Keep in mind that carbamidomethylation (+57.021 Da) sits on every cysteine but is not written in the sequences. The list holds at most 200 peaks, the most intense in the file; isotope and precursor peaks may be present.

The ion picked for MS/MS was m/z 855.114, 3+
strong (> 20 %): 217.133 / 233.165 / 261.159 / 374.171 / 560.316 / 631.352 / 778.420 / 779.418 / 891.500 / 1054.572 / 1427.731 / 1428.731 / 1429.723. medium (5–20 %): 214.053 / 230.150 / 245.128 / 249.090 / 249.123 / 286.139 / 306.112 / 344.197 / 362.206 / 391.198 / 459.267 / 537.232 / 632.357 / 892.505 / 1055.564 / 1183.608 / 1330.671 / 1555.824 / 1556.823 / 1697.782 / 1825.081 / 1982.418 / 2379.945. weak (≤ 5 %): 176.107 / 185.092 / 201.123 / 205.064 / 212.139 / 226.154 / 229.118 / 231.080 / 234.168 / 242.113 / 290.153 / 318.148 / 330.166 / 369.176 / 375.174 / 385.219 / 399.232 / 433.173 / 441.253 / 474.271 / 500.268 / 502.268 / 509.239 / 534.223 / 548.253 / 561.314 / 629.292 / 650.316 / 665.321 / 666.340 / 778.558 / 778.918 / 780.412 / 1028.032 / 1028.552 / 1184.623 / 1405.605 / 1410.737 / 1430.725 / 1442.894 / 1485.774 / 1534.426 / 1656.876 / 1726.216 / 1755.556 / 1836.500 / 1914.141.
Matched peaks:
459.267,y4+
560.316,y5+ +T
631.352,y6+ +A
778.420,y7+ +F
891.500,y8+ +L
1054.572,y9+ +Y
1183.608,y10+ +E
1330.671,y11+ +F
1427.731,y12+ +P
1555.824,y13+ +K
1656.876,y14+ +T
261.159,b2+ +IF
362.206,b3+ +T
509.239,b4+ +M[Oxidation]
385.219,y3-NH3+
441.253,y4-H2O+
344.197,b3-H2O+
502.268,b5-CH4SO+
548.253,b5-H2O+
233.165,a2+
201.123,int. ID-CO
205.064,int. M[Oxidation]G
212.139,int. TK-H2O
217.133,int. PF-CO
226.154,int. KP
229.118,int. ID
230.150,int. TK
231.080,int. TM[Oxidation]-H2O
245.128,int. PF
249.090,int. TM[Oxidation]
249.123,int. FT
286.139,int. GID
306.112,int. TM[Oxidation]G
318.148,int. M[Oxidation]GI
330.166,int. DLT
374.171,int. PFE
433.173,int. M[Oxidation]GID
474.271,int. TKPF
537.232,int. PFEY
650.316,int. PFEYL
234.168,a2+ 13C
375.174,int. PFE 13C
632.357,y6+ 13C
779.418,y7+ 13C
892.505,y8+ 13C
1428.731,y12+ 13C
1429.723,y12+ 13C2
1430.725,y12+ 13C3
1556.823,y13+ 13C
Possible identities: {"IFTM[Oxidation]GIDLTKPFEYLFATGNLR": "99%"}
Molecular formula: C120H183N27O33S
Monoisotopic mass: 2562.3192 Da
Matched intensity: 83%
Bonds covered: 14 of 21
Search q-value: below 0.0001
Protein's organism: Homo sapiens
Measured neutral mass: 2562.320 Da

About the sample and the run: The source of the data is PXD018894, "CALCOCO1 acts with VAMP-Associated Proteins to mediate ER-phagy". This one is from Homo sapiens. Recorded for this sample: strain: Flp-In T-REx HEK293; material: cell lysate; genotype: stable expression of EGFP-CALCOCO1; treatment: bait: EGFP-CALCOCO1; extract: GFP immunoprecipitate. Protease for the digest: trypsin. Instrument: Q Exactive; fragmentation: HCD.